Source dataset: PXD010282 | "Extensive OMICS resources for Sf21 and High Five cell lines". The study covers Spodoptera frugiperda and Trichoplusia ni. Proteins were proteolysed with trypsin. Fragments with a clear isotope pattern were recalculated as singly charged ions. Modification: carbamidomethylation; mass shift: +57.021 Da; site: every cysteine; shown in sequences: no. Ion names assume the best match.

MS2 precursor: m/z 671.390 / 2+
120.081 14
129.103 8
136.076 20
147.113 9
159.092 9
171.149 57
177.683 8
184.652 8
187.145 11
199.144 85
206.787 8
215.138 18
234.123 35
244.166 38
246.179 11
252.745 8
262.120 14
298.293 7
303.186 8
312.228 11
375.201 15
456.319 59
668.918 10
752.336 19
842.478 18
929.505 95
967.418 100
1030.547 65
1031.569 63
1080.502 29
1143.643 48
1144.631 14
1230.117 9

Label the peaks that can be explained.
929.505 y9
199.144 b2
1030.547 y10
456.319 y4
171.149 a2
1143.643 y11
842.478 y8
215.138 int IT
246.179 y2
312.228 b3
187.145 int IT-CO
147.113 y1
129.103 y1-H2O

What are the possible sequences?
VVITSGSNQPIVK 0.99

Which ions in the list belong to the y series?
y1, y2, y4, y8, y9, y10 and y11.